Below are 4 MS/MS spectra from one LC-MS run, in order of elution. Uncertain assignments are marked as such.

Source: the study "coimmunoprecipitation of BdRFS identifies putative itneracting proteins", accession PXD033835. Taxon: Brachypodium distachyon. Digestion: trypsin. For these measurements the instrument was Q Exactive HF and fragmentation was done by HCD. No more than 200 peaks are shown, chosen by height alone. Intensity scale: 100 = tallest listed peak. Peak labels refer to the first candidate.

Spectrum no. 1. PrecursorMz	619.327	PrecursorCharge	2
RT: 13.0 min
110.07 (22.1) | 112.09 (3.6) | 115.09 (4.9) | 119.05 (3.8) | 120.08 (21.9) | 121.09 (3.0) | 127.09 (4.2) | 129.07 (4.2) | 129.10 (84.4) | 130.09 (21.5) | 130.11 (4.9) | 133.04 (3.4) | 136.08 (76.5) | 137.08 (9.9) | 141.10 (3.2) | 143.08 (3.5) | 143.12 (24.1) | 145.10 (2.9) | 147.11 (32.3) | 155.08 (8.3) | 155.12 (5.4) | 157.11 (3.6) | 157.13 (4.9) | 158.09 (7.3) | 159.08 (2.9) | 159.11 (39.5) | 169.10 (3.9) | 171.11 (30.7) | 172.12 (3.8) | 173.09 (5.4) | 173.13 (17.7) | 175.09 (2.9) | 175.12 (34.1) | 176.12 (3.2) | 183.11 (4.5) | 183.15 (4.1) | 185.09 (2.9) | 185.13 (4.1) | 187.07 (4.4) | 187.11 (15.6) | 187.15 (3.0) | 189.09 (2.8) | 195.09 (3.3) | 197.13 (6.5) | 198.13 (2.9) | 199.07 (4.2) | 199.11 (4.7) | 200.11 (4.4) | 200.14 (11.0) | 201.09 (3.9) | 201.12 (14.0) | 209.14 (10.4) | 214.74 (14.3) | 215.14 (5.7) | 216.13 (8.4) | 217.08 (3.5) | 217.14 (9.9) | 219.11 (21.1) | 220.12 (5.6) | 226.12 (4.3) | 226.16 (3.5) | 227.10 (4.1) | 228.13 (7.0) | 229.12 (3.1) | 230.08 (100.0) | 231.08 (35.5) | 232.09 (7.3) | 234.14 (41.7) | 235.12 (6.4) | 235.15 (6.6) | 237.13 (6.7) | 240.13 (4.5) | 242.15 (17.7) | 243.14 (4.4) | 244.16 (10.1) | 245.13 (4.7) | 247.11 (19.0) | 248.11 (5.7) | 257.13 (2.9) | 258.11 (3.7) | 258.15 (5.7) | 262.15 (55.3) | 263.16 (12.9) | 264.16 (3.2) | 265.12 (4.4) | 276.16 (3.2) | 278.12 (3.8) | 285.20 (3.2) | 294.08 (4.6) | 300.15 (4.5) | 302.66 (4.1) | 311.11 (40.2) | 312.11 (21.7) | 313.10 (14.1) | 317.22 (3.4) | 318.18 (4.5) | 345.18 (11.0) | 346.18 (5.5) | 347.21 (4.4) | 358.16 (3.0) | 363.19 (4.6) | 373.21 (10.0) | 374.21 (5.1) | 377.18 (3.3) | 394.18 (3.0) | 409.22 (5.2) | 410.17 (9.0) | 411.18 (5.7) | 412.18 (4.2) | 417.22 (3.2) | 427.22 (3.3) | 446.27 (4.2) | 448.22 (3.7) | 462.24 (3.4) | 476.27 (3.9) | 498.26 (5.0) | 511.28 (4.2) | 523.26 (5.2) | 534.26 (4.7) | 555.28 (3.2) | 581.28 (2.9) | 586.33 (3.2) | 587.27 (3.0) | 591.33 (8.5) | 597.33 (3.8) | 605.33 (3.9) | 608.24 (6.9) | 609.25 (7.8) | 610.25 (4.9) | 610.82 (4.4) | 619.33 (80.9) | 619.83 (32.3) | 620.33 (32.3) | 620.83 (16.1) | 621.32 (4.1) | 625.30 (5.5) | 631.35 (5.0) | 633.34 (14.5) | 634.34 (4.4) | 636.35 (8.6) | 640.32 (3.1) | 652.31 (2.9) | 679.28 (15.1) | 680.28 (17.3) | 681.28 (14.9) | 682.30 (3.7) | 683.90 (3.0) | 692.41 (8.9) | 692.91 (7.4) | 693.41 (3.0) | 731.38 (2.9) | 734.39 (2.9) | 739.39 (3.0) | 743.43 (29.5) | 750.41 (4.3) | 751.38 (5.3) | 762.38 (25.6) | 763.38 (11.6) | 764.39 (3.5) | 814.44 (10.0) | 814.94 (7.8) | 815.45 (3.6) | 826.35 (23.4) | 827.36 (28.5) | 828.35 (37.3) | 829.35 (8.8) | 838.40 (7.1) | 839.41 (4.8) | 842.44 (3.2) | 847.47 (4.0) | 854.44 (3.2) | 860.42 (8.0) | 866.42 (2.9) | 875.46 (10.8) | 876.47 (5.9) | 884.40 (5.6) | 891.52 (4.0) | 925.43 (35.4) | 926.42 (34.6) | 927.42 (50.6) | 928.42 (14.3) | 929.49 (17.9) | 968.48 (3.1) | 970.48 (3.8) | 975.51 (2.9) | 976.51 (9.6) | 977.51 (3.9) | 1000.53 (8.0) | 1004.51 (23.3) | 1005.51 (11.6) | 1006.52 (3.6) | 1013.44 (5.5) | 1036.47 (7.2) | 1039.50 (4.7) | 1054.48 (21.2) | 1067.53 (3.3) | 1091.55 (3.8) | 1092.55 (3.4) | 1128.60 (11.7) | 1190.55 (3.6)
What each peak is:
* 147.11 = y1 +K
* 234.14 = y2 +S
* 363.19 = y3 +Q[Deamidated]
* 476.27 = y4 +I
* 633.34 = b5
* 762.38 = b6 +E
* 875.46 = b7 +I
* 1004.51 = b8 +Q[Deamidated]
* 129.10 = y1-H2O
* 130.09 = y1-NH3
* 216.13 = y2-H2O
* 345.18 = y3-H2O
* 976.51 = a8
* 112.09 = imm R-NH3
* 120.08 = imm F
* 121.09 = imm F isotope
* 130.11 = y1-H2O isotope
* 235.15 = y2 isotope
* 346.18 = y3-H2O isotope
* 634.34 = b5 isotope
* 763.38 = b6 isotope
* 764.39 = b6 2nd isotope
* 876.47 = b7 isotope
* 977.51 = a8 isotope
* 1005.51 = b8 isotope
Top hit: RLTFDEIQ[Deamidated]SK (favoured)

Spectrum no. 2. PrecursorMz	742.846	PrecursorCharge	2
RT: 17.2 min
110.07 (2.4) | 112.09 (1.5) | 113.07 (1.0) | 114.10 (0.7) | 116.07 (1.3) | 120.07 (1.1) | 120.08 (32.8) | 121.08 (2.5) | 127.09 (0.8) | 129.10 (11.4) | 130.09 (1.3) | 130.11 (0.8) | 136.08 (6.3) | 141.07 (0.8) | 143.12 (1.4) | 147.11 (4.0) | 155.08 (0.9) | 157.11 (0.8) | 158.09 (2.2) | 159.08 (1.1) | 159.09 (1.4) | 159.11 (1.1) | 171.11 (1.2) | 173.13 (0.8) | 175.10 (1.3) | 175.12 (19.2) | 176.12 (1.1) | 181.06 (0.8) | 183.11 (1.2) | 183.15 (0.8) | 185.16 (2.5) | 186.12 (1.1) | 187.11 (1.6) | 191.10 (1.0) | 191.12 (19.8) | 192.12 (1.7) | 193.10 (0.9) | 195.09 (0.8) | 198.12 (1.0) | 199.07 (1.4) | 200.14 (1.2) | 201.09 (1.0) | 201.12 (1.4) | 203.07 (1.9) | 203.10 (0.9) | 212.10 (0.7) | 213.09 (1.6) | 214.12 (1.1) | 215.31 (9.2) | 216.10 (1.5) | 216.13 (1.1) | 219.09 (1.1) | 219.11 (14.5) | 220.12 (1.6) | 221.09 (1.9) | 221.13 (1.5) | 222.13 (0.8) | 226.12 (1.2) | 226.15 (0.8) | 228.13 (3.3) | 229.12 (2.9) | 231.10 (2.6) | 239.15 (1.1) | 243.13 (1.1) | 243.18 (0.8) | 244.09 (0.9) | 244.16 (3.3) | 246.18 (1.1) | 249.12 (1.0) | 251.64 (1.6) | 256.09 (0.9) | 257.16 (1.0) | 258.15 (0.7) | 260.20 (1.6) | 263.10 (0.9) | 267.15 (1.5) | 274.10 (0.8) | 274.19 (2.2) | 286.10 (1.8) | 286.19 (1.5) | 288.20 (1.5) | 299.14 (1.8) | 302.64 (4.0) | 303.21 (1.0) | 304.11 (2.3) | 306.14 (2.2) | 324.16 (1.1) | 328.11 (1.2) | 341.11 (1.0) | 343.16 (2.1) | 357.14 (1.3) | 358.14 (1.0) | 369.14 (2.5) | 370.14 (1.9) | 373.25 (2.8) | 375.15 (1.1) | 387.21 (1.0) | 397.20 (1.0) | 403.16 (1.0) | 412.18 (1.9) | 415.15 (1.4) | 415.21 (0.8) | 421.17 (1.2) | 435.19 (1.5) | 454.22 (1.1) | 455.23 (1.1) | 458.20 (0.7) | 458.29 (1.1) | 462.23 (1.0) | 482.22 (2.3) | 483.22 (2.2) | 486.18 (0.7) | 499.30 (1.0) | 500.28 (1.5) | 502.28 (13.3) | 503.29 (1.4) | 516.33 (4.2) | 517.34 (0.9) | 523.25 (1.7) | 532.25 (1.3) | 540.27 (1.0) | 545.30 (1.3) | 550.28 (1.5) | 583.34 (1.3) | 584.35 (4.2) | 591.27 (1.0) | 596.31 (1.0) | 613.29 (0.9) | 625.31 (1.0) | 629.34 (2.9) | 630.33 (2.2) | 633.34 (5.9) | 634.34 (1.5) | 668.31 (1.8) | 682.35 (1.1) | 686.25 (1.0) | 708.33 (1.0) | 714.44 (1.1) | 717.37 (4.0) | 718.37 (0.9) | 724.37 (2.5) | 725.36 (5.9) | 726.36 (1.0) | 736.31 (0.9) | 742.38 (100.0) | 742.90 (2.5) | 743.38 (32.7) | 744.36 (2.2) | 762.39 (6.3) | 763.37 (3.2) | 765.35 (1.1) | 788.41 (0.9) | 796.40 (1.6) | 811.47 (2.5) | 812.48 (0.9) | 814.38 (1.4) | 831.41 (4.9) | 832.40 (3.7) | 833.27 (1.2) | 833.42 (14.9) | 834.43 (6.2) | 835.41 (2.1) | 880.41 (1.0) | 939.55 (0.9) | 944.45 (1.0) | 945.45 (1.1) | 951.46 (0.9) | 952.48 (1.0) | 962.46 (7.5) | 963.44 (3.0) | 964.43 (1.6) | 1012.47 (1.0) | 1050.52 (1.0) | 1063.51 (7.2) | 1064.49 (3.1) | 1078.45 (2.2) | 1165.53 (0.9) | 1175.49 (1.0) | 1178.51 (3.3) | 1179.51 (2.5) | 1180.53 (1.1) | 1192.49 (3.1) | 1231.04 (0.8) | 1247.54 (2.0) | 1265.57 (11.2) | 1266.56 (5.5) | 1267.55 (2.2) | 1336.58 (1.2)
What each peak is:
* 175.12 = y1 +R
* 274.19 = y2 +V
* 373.25 = y3 +V
* 633.34 = y5 +ME
* 762.39 = y6 +E
* 833.42 = y7 +A
* 962.46 = y8 +E
* 1063.51 = y9 +T
* 532.25 = y9++
* 1265.57 = y11 +SD
* 1336.58 = y12 +A
* 219.11 = b2 +FA
* 306.14 = b3 +S
* 421.17 = b4 +D
* 157.11 = y1-H2O
* 158.09 = y1-NH3
* 257.16 = y2-NH3
* 944.45 = y8-H2O
* 945.45 = y8-NH3
* 523.25 = y9-H2O++
* 1247.54 = y11-H2O
* 403.16 = b4-H2O
* 1192.49 = b11-H2O
* 191.12 = a2
* 141.07 = AS-H2O internal
* 159.08 = AS internal
* 201.09 = EA internal
* 201.12 = EV-CO internal
* 203.07 = SD internal
* 203.10 = TE-CO internal
* 213.09 = TE-H2O internal
* 229.12 = EV internal
* 231.10 = TE internal
* 304.11 = SDT internal
* 375.15 = ASDT internal
* 112.09 = imm R-NH3
* 120.08 = imm F
* 121.08 = imm F isotope
* 176.12 = y1 isotope
* 192.12 = a2 isotope
* 220.12 = b2 isotope
* 634.34 = y5 isotope
* 834.43 = y7 isotope
Top hit: FASDTEAEMEVVR isolated at M+1 (secure)

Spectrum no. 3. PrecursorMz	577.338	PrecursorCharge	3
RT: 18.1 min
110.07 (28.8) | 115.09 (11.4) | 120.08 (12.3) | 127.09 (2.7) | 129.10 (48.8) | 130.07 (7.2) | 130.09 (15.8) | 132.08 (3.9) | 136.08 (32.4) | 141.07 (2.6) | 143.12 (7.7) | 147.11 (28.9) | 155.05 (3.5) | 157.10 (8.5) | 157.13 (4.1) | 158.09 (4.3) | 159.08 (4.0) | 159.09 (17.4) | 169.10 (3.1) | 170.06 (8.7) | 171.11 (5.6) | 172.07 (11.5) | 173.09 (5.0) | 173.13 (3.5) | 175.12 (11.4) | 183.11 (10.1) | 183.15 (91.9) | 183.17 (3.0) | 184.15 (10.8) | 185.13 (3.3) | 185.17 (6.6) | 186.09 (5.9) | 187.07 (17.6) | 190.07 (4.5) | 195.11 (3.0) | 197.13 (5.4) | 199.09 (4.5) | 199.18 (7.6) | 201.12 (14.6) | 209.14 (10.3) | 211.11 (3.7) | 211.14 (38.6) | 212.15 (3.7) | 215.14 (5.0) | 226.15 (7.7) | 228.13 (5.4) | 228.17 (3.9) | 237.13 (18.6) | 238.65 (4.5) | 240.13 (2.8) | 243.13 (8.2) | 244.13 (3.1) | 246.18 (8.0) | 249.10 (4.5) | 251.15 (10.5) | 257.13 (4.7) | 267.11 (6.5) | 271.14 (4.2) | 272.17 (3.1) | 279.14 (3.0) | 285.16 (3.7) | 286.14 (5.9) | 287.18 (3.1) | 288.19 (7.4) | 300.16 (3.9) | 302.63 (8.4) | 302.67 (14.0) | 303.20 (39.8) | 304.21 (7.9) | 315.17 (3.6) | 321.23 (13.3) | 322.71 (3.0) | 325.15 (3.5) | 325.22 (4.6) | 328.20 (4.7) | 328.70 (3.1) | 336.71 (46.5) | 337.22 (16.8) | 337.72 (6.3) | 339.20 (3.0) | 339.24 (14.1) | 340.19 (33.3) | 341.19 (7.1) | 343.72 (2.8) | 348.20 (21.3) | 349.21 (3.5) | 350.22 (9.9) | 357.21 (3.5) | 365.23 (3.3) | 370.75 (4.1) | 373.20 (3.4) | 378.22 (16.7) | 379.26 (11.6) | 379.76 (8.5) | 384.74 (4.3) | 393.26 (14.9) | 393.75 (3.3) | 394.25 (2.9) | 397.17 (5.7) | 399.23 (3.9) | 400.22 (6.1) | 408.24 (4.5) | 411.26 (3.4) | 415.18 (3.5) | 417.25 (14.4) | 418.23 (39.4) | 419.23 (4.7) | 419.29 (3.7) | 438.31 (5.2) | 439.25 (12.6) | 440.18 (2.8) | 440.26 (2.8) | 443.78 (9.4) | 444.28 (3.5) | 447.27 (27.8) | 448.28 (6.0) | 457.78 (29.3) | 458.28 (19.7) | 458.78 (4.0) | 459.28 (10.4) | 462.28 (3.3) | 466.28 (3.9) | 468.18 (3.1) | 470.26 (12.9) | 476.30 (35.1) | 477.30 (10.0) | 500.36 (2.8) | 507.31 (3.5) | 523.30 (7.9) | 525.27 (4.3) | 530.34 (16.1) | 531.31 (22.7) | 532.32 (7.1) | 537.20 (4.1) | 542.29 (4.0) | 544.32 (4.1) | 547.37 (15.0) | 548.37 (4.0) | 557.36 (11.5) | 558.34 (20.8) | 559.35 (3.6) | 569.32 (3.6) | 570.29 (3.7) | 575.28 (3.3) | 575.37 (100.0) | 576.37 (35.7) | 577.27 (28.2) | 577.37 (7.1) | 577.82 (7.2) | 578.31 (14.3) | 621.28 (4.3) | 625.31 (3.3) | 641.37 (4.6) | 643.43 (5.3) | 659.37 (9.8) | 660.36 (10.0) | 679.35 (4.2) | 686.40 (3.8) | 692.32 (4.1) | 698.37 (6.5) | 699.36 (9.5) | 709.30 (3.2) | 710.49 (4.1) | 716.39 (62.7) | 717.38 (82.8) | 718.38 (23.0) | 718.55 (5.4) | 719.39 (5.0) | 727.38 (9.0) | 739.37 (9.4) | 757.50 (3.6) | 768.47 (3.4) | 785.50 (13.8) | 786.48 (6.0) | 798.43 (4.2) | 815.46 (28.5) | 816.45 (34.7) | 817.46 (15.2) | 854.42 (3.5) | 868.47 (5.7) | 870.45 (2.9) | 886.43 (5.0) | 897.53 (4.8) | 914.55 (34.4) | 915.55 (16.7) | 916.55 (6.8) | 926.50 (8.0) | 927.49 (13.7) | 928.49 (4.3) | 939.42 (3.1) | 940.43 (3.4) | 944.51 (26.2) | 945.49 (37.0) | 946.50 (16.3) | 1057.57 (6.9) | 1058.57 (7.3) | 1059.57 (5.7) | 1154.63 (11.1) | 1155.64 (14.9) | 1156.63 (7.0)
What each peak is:
* 147.11 = y1 +K
* 246.18 = y2 +V
* 303.20 = y3 +G
* 417.25 = y4 +N
* 530.34 = y5 +I
* 659.37 = y6 +E
* 716.39 = y7 +G
* 815.46 = y8 +V
* 408.24 = y8++
* 944.51 = y9 +E
* 1154.63 = y11 +PI
* 226.15 = b2 +KP
* 339.24 = b3 +I
* 476.30 = b4 +H
* 238.65 = b4++
* 575.37 = b5 +V
* 288.19 = b5++
* 336.71 = b6++ +P
* 785.50 = b7 +I
* 393.26 = b7++
* 914.55 = b8 +E
* 457.78 = b8++
* 507.31 = b9++ +V
* 129.10 = y1-H2O
* 130.09 = y1-NH3
* 228.17 = y2-H2O
* 400.22 = y4-NH3
* 641.37 = y6-H2O
* 699.36 = y7-NH3
* 798.43 = y8-NH3
* 399.23 = y8-H2O++
* 926.50 = y9-H2O
* 927.49 = y9-NH3
* 321.23 = b3-H2O
* 459.28 = b4-NH3
* 557.36 = b5-H2O
* 558.34 = b5-NH3
* 328.20 = b6-NH3++
* 768.47 = b7-NH3
* 384.74 = b7-NH3++
* 547.37 = a5
* 157.10 = VG internal
* 159.08 = GE-CO internal
* 172.07 = NG internal
* 183.15 = PI-CO internal
* 187.07 = GE internal
* 197.13 = VP internal
* 209.14 = HV-CO internal
* 211.14 = PI internal
* 215.14 = IE-CO internal
* 228.13 = IN internal
* 237.13 = HV internal
* 243.13 = IE internal
* 251.15 = IH internal
* 271.14 = NGV internal
* 285.16 = ING internal
* 286.14 = EVG internal
* 300.16 = GEI internal
* 340.19 = PIE internal
* 348.20 = PIH internal
* 350.22 = IHV internal
* 415.18 = EVGE internal
* 439.25 = VPIE internal
* 447.27 = PIHV internal
* 544.32 = PIHVP internal
* 110.07 = imm H
* 184.15 = PI-CO internal isotope
* 212.15 = PI internal isotope
* 304.21 = y3 isotope
* 328.70 = b6-NH3++ isotope
* 337.22 = b6++ isotope
* 337.72 = b6++ 2nd isotope
* 341.19 = PIE internal isotope
* 349.21 = PIH internal isotope
* 393.75 = b7++ isotope
* 440.26 = VPIE internal isotope
* 448.28 = PIHV internal isotope
* 458.28 = b8++ isotope
* 477.30 = b4 isotope
* 548.37 = a5 isotope
* 559.35 = b5-NH3 isotope
* 576.37 = b5 isotope
* 915.55 = b8 isotope
* 916.55 = b8 2nd isotope
* 928.49 = y9-NH3 isotope
* 1155.64 = y11 isotope
Top hit: KPIHVPIEVGEINGVK isolated at M+1 (favoured); or KPIHVPIEVGEIN[Deamidated]GVK (outside chance)
The 1 Da shift has two readings: isotope or deamidation.

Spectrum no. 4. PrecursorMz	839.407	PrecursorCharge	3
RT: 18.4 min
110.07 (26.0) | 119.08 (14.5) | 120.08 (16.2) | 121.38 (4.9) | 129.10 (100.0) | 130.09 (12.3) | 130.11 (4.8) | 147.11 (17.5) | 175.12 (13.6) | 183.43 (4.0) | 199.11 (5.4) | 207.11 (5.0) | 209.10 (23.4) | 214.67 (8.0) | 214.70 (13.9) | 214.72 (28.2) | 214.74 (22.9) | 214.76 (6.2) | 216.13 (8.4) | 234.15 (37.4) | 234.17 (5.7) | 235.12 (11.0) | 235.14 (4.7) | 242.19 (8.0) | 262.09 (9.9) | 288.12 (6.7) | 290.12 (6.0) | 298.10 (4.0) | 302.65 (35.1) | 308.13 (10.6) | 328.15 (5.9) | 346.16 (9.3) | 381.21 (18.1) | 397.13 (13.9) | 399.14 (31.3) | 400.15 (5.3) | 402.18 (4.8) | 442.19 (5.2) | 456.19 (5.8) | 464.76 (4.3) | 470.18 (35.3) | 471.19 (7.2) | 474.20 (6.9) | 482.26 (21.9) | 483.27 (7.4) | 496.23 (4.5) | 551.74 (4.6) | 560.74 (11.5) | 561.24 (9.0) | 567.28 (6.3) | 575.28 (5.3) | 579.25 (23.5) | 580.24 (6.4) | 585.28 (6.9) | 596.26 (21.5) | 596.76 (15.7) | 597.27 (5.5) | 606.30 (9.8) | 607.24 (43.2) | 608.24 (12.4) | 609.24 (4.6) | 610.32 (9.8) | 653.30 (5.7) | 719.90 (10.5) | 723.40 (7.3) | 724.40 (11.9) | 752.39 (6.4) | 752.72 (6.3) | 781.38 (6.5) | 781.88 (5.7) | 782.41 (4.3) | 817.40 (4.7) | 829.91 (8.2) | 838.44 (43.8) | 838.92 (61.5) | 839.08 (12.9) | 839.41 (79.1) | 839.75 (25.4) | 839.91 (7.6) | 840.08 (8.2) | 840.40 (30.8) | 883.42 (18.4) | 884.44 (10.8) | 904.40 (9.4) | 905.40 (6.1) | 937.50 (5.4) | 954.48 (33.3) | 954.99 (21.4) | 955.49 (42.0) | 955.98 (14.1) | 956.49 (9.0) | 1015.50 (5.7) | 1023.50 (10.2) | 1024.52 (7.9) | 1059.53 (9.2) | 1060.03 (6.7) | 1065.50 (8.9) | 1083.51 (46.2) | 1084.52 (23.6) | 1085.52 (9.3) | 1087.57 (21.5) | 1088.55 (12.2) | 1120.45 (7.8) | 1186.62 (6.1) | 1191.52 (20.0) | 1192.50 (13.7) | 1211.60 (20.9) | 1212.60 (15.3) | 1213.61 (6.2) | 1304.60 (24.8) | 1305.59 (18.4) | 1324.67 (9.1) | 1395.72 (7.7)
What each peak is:
* 147.11 = y1 +K
* 234.15 = y2 +S
* 381.21 = y3 +F
* 482.26 = y4 +T
* 610.32 = y5 +Q
* 723.40 = y6 +L
* 883.42 = y7 +C[Carbamidomethyl]
* 954.48 = y8 +A
* 1083.51 = y9 +E
* 1211.60 = y10 +K
* 606.30 = y10++
* 1324.67 = y11 +L
* 1395.72 = y12 +A
* 1023.50 = y18++
* 262.09 = b2 +TC[Carbamidomethyl]
* 399.14 = b3 +H
* 470.18 = b4 +A
* 607.24 = b5 +H
* 904.40 = b8 +PTV
* 496.23 = b9++ +S
* 560.74 = b10++ +E
* 1191.52 = b11 +A
* 596.26 = b11++
* 1304.60 = b12 +L
* 781.38 = b14++ +KE
* 129.10 = y1-H2O
* 130.09 = y1-NH3
* 216.13 = y2-H2O
* 1065.50 = y9-H2O
* 551.74 = b10-H2O++
* 442.19 = a4
* 579.25 = a5
* 839.08 = precursor+++
* 199.11 = PT internal
* 209.10 = HA internal
* 235.12 = HP internal
* 242.19 = LK internal
* 288.12 = SEA internal
* 298.10 = C[Carbamidomethyl]H internal
* 346.16 = HAH internal
* 402.18 = C[Carbamidomethyl]LQ internal
* 474.20 = EAC[Carbamidomethyl]L internal
* 585.28 = PTVSEA internal
* 110.07 = imm H
* 120.08 = imm F
* 130.11 = y1-H2O isotope
* 400.15 = b3 isotope
* 471.19 = b4 isotope
* 483.27 = y4 isotope
* 561.24 = b10++ isotope
* 596.76 = b11++ isotope
* 597.27 = b11++ 2nd isotope
* 608.24 = b5 isotope
* 724.40 = y6 isotope
* 781.88 = b14++ isotope
* 839.41 = precursor+++ isotope
* 839.75 = precursor+++ 2nd isotope
* 840.08 = precursor+++ 3rd isotope
* 905.40 = b8 isotope
* 955.49 = y8 isotope
* 956.49 = y8 2nd isotope
* 1084.52 = y9 isotope
* 1085.52 = y9 2nd isotope
* 1212.60 = y10 isotope
* 1213.61 = y10 2nd isotope
Top hit: TC[Carbamidomethyl]HAHPTVSEALKEAC[Carbamidomethyl]LQTFSK isolated at M+1 (secure)